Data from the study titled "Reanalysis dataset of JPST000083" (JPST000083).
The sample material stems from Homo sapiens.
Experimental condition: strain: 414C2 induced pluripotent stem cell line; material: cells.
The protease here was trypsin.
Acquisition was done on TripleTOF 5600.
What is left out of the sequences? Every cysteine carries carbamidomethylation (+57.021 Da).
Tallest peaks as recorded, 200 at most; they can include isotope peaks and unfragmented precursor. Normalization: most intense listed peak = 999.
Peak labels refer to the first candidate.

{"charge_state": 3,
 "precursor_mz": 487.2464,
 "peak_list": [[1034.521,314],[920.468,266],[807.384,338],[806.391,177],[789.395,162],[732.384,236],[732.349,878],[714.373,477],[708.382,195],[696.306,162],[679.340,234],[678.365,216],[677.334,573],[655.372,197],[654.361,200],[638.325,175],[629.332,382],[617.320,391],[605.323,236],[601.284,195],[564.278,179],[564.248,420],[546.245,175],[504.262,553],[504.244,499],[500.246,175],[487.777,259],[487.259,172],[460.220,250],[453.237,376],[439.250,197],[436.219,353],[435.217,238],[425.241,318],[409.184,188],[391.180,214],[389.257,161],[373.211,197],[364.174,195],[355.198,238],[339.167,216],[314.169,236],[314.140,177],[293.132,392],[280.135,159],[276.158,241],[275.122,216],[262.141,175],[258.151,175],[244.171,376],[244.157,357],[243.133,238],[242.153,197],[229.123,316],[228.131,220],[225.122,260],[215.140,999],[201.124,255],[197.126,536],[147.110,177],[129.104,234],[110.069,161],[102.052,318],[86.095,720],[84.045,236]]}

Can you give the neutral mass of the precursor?
1458.717 Da [(m/z − 1.00728) × 3].

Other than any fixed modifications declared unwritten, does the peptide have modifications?
Modifications to report: none.

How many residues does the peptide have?
The peptide is 13 residues long.

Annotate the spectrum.
293.132 [y2 +HH] | 364.174 [y3 +A] | 435.217 [y4 +A] | 564.248 [y5 +E] | 677.334 [y6 +L] | 339.167 [y6++] | 806.391 [y7 +E] | 314.140 [b3 +NAQ] | 654.361 [b6 +LNI] | 546.245 [y5-H2O] | 84.045 [E-H2O immonium] | 86.095 [L/I immonium] | 110.069 [H immonium]

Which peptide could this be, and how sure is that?
NAQLNIELEAAHH, very strong

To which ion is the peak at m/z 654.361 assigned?
m/z 654.361 is labelled b6, which refers to the first 6 residues (NAQLNI), charge 1+.

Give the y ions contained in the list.
y2, y3, y4, y5, y6 and y7.